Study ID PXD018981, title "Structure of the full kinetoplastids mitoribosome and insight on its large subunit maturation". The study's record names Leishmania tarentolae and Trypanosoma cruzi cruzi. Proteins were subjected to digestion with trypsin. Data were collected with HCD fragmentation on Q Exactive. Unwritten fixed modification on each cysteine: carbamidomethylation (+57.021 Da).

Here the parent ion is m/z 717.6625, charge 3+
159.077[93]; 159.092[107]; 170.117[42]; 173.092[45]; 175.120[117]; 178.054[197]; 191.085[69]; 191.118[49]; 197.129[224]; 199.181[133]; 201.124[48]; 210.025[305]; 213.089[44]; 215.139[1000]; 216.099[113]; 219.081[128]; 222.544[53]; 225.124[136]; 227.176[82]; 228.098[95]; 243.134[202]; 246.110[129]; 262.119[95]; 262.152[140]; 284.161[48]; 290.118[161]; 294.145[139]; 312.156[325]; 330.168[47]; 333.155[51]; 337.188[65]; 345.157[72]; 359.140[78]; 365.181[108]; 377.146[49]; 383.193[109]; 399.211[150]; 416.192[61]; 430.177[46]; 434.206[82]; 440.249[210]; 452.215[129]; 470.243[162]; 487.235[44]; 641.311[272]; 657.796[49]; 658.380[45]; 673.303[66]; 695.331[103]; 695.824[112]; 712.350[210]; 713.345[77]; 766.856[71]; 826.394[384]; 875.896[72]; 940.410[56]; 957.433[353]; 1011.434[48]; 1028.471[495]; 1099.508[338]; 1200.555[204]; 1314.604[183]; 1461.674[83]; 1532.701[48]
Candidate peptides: {"ELSASMAFNTAAMNAGNAHSR": 0.99}
Modifications: none; Calculated monoisotopic mass: 2149.9633 Da; Error: +1.1 ppm; Cleavages seen: 17 of 20; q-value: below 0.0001; From protein: Treble clef zinc finger domain-containing protein (LtaPh_3431800, A0A640KTN6); Taxon: Leishmania tarentolae; Measured neutral mass: 2149.966 Da; Stretches of unproven order: E1-L2, S5-M6, G16-N17
Ion assignments:
159.077 → int. SA
173.092 → int. TA
175.120 → y1
191.085 → int. SM-CO
201.124 → int. LS
215.139 → a2
216.099 → int. NT
219.081 → int. SM
225.124 → b2-H2O
228.098 → int. SAS-H2O
243.134 → b2
246.110 → int. SAS
262.119 → int. FN
262.152 → y2
290.118 → int. ASM
312.156 → b3-H2O
330.168 → b3
333.155 → int. AFN
383.193 → b4-H2O
399.211 → y3
434.206 → int. AFNT
470.243 → y4
641.311 → y6
657.796 → y13++
695.331 → y7-NH3
712.350 → y7
766.856 → y15++
826.394 → y8
875.896 → y17++
940.410 → y9-NH3
957.433 → y9
1011.434 → y10-NH3
1028.471 → y10
1099.508 → y11
1200.555 → y12
1314.604 → y13
1461.674 → y14
1532.701 → y15